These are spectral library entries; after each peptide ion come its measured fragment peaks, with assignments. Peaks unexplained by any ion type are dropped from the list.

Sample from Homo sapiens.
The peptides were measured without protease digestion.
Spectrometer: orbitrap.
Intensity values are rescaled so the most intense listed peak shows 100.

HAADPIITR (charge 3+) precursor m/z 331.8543
[70.066, 48] "Imm-P"
[86.097, 81] "Imm-L/I"
[88.040, 1] "Imm-D"
[110.072, 15] "Imm-H"
[112.088, 1] "Imm-R-NH3"
[158.093, 4] "y1-NH3"
[175.120, 25] "y1"
[181.109, 3] "a2"
[187.144, 5] "int IT-CO"
[195.129, 1] "y3++"
[209.103, 12] "b2"
[215.139, 4] "int IT"
[246.614, 1] "b5++"
[259.141, 9] "y2-NH3"
[262.130, 3] "b3-H2O"
[276.167, 20] "y2"
[280.139, 4] "b3"
[371.240, 4] "y3-H2O"
[372.223, 3] "y3-NH3"
[377.157, 13] "b4-H2O"
[389.252, 100] "y3"
[395.168, 70] "b4"
[464.227, 7] "a5"
[474.212, 2] "b5-H2O"
[492.221, 37] "b5"
[502.336, 7] "y4"
[605.306, 5] "b6"
Estimated confidence: very high